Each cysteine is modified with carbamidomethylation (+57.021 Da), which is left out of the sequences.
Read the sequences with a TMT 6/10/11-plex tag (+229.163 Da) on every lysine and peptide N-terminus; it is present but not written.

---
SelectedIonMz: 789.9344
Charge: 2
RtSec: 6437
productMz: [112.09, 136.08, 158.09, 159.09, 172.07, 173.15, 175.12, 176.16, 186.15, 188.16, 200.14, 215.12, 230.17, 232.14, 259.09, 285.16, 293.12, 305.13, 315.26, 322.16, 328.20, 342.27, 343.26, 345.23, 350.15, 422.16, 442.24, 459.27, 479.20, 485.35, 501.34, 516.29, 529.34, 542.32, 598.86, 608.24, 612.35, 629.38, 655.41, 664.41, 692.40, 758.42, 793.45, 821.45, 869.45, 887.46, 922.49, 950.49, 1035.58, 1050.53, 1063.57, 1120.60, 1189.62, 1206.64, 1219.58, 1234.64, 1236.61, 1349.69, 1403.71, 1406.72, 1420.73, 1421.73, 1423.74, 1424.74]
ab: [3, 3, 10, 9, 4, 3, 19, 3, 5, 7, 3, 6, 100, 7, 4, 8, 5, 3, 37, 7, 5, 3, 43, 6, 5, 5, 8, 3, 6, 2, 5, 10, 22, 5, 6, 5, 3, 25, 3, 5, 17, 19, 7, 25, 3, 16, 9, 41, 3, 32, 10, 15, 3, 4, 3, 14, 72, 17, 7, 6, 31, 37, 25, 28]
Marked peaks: Imm-R-NH3 (112.09), Imm-Y (136.08), y1-NH3 (158.09), Imm-W (159.09), internal GN (172.07), y1 (175.12), y2-NH3 (215.12), cleaved tag (230.17), y2 (232.14), internal EE (259.09), internal LGN (285.16), internal YE (293.12), a1 (315.26), internal WY-CO (322.16), y3-NH3 (328.20), b1 (343.26), y3 (345.23), internal WY (350.15), internal YEE (422.16), y4-NH3 (442.24), y4 (459.27), internal WYE (479.20), a2 (501.34), y5 (516.29), b2 (529.34), internal WYEE (608.24), y6-NH3 (612.35), y6 (629.38), a3 (664.41), b3 (692.40), y7 (758.42), a4 (793.45), b4 (821.45), y8-H2O (869.45), y8 (887.46), a5 (922.49), b5 (950.49), a6 (1035.58), y9 (1050.53), b6 (1063.57), b7 (1120.60), a8 (1206.64), y10-NH3 (1219.58), b8 (1234.64), y10 (1236.61)
First choice: IWYEELGNLGR [very strong, 99%]
Elemental formula: C70[13C]4H112N17[15N]O20
Theoretical neutral mass: 1577.8405 Da
Precursor mass error: +8.7 ppm
Intensity explained: 77%
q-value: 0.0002
Precursor neutral mass: 1577.854 Da
Residues whose order the peaks leave open: none

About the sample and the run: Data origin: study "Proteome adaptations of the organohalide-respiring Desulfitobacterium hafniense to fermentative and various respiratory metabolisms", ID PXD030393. Species: Desulfitobacterium hafniense DCB-2. Experimental condition: strain: DCB-2; material: cells; extract: OFF-Gel peptide fraction; fraction: 01. Digestion enzyme: trypsin. Setup: Orbitrap Fusion Lumos, HCD.